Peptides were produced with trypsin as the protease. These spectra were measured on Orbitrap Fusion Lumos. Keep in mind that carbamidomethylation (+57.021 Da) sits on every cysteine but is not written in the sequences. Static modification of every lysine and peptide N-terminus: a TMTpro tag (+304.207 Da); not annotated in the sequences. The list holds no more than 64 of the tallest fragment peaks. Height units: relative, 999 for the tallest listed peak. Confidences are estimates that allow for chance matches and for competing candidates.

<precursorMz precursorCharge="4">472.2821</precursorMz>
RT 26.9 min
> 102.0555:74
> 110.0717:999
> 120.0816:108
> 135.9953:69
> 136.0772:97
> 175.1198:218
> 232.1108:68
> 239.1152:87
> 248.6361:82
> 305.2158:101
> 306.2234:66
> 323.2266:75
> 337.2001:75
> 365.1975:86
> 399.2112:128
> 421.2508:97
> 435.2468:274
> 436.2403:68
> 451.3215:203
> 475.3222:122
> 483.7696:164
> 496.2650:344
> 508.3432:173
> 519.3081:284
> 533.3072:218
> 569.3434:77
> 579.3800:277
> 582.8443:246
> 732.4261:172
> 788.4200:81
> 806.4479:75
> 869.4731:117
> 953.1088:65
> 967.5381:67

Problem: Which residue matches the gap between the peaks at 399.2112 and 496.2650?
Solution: The gap is 97.0538, which matches proline (P), residue mass 97.0528.

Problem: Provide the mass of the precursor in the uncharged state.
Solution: 1885.099 Da, where the mass equals 4 times (m/z − 1.00728).

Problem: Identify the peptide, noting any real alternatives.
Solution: AVQEHPVVLLPSHR [confident]

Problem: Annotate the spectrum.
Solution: y(1) 175.1198; y(3) 399.2112; y(4) 496.2650; y(4)²⁺ 248.6361; b(2) 475.3222; b(4) 732.4261; b(5)²⁺ 435.2468; b(6)²⁺ 483.7696; b(7)²⁺ 533.3072; b(8)²⁺ 582.8443; Imm-E 102.0555; Imm-H 110.0717; intact tag 305.2158

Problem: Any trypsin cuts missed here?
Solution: No missed sites.